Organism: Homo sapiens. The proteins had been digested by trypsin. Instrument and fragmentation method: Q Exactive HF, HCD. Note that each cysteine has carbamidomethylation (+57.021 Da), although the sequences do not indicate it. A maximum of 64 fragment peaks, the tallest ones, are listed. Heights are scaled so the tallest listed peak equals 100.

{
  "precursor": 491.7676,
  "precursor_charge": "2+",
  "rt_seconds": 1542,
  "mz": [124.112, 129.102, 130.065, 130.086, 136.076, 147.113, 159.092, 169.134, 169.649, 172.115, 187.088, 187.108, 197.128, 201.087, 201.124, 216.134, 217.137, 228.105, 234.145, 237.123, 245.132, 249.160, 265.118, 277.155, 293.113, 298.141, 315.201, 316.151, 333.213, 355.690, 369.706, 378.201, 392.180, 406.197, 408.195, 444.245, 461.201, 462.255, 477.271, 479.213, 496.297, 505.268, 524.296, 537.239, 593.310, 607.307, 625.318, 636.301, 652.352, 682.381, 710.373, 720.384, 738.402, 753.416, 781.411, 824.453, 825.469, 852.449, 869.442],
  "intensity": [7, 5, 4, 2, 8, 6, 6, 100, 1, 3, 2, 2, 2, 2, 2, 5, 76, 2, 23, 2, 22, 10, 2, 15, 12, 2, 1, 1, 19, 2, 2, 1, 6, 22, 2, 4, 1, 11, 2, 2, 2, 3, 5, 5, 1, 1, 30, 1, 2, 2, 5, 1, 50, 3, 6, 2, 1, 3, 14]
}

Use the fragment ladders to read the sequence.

For the precursor at m/z 491.7676 in charge state 2+, the neutral mass is 981.521 Da.

y fragments, read from the C-terminus, starting with one water and one proton (19.018):
y1 147.113: +128.095 = K
y2 234.145: +87.032 = S
y3 333.213: +99.068 = V
y4 462.255: +129.042 = E
y5 625.318: +163.063 = Y
y6 738.402: +113.084 = L/I
y7 869.442: +131.040 = M
Going from the last y ion to the whole peptide (MH+): 113.09 = L/I

The matched sequence, LMIYEVSK, has a theoretical mass of 981.521 Da. The ladders do not distinguish L from I.

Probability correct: 99%
Explained peaks:
a2: 217.137
y6: 738.402
y5: 625.318
y2: 234.145
int(IYE): 406.197
b2: 245.132
y3: 333.213
int(IY): 277.155
y7: 869.442
int(YE): 293.113
y4: 462.255
int(IY-CO): 249.160
imm(Y): 136.076
y1: 147.113
int(YEV): 392.180
y1-H2O: 129.102
y2-H2O: 216.134
int(MIYE): 537.239
y4-H2O: 444.245
int(IYEV): 505.268
y1-NH3: 130.086
int(MIY): 408.195
int(YE-CO): 265.118
int(YEVS): 479.213
int(VS): 187.108
y6²⁺: 369.706
int(EVS-H2O): 298.141
y5-H2O: 607.307
int(EVS): 316.151
y3-H2O: 315.201